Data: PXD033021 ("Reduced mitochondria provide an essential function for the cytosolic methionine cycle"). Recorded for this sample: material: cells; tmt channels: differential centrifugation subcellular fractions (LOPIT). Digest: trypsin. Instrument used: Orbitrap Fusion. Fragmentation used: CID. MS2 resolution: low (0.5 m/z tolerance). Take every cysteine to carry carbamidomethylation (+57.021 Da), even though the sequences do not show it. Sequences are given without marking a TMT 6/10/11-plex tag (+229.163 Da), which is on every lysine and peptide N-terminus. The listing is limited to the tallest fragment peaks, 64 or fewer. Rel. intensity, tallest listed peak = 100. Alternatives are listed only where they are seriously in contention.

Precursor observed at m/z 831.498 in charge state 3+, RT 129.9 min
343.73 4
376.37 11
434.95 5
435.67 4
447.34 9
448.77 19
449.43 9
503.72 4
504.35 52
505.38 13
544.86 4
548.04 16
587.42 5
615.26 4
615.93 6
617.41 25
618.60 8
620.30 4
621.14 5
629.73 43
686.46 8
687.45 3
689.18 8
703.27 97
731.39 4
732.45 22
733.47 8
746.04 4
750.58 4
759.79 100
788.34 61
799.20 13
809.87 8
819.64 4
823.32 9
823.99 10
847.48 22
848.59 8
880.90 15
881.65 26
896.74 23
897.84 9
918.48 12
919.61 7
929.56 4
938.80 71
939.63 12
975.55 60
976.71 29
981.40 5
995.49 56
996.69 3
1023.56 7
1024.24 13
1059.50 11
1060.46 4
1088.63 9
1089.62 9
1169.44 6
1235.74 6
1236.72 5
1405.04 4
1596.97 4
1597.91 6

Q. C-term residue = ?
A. Lysine (K).

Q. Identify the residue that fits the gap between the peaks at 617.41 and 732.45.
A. The gap equals 115.04 and corresponds to aspartate (D), which has a residue mass of 115.03.

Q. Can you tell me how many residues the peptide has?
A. Peptide length = 17 residues.

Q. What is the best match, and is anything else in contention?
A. KVPIPTYFLGADDIGAK, very strong, 99%

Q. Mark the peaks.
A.
y1: 376.37
y2: 447.34
y3: 504.35
y4: 617.41
y5: 732.45
y6: 847.48
y7: 918.48
y8: 975.55
y9: 1088.63
y9^2+: 544.86
y10: 1235.74
y13: 1596.97
y13^2+: 799.20
b1: 587.42
b2: 686.46
b2^2+: 343.73
b4: 896.74
b4^2+: 448.77
b6^2+: 548.04
b7^2+: 629.73
b8^2+: 703.27
b9^2+: 759.79
b10^2+: 788.34
b11^2+: 823.99
b12^2+: 880.90
b13^2+: 938.80
b14^2+: 995.49
b15^2+: 1023.56
b16^2+: 1059.50
b13-H2O^2+: 929.56
y3 M+1: 505.38
b2 M+1: 687.45
y5 M+1: 733.47
y6 M+1: 848.59
b4 M+1: 897.84
y7 M+1: 919.61
y10 M+1: 1236.72

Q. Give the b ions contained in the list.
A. b1, b2, b4, b6, b7, b8, b9, b10, b11, b12, b13, b14, b15 and b16.